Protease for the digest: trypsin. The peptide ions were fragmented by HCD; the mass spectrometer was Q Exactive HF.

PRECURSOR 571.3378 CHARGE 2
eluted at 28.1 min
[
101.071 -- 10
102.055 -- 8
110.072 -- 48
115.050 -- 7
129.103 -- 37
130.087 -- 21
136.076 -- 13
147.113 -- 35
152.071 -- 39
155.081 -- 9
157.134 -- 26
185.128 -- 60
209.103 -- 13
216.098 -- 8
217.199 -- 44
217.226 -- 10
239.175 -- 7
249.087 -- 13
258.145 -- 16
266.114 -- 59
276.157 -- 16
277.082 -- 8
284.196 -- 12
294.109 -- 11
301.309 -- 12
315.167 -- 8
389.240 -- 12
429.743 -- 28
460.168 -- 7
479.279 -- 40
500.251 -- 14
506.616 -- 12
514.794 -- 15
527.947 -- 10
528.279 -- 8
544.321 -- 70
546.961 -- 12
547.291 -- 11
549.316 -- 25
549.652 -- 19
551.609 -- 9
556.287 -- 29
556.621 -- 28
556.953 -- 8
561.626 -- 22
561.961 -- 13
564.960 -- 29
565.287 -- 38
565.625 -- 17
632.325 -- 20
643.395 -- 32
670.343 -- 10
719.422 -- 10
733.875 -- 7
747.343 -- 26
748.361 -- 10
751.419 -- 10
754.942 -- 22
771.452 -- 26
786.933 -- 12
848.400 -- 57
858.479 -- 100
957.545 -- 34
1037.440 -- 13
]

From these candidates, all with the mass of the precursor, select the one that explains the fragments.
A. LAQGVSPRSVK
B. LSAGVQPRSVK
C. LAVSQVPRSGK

Select C (LAVSQVPRSGK).

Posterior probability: 0.99
Fragment assignments: [(101.071, "imm. Q"), (129.103, "y1-H2O"), (130.087, "y1-NH3"), (147.113, "y1"), (157.134, "a2"), (185.128, "b2"), (258.145, "int AVS"), (284.196, "b3"), (315.167, "int VSQ"), (429.743, "y8++"), (479.279, "y9++"), (514.794, "y10++"), (544.321, "y5"), (643.395, "y6"), (771.452, "y7"), (858.479, "y8"), (957.545, "y9")]